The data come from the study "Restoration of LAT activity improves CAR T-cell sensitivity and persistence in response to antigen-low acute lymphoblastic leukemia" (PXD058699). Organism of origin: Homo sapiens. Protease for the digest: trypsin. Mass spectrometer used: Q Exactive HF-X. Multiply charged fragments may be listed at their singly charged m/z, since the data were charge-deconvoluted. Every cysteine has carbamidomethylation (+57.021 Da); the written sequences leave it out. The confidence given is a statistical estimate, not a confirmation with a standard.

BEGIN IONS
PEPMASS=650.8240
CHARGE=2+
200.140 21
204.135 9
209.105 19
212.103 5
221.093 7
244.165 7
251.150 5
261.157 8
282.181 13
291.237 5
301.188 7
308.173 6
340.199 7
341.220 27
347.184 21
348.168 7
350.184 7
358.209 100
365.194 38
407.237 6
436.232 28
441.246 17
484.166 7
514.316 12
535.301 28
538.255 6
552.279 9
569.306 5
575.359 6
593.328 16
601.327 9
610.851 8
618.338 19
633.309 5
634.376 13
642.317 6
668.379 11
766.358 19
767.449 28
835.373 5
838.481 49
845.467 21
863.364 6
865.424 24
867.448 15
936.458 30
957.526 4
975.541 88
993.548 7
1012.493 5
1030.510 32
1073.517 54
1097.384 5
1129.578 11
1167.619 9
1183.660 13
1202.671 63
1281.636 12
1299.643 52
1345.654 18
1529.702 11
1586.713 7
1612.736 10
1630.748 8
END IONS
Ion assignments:
358.209  y4+
975.541  y10-H3PO4+
1073.517  y10+
838.481  y9-H3PO4+
365.194  b3+
936.458  y9+
535.301  b5+
436.232  b4+
767.449  y8-H3PO4+
865.424  y8+
347.184  b3-H2O+
200.140  a2+
845.467  b8-H3PO4+
209.105  int(HA)
766.358  y7+
441.246  y5-H3PO4+
634.376  b6+
668.379  y7-H3PO4+
204.135  y2+
261.157  y3+
340.199  y4-H2O+
348.168  b3-NH3+
642.317  precursor-NH3++
308.173  int(HAV)
212.103  int(PGG)
569.306  y6-H3PO4+
251.150  int(LH)
Best hit: NLHAVVQT[+79.9663]PGGK, very high
Modifications: phosphorylation on T8; Chemical formula: C53H90N17O19P; Error: -0.2 ppm; Bond coverage: 8 of 11; Protein's organism: Homo sapiens; Measured neutral mass: 1299.633 Da